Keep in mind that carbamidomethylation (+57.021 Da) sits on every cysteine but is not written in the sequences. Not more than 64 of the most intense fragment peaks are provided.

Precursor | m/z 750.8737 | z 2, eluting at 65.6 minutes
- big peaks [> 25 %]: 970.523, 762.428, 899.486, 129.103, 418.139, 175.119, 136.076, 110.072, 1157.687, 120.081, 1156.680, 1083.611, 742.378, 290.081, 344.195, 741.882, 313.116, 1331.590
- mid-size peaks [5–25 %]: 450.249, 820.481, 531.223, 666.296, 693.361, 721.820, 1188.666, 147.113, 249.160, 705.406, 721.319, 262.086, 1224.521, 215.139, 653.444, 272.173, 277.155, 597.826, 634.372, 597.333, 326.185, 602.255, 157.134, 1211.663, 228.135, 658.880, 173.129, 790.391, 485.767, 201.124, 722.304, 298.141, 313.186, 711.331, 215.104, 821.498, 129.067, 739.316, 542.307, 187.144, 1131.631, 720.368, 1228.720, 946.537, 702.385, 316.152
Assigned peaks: none
Best hit: not identified
Observed mass: 1499.733 Da

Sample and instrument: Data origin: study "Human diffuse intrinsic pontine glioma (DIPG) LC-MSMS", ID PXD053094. Organism(s): Homo sapiens. Proteolytic enzyme: trypsin. Recorded with HCD fragmentation (instrument: Q Exactive HF).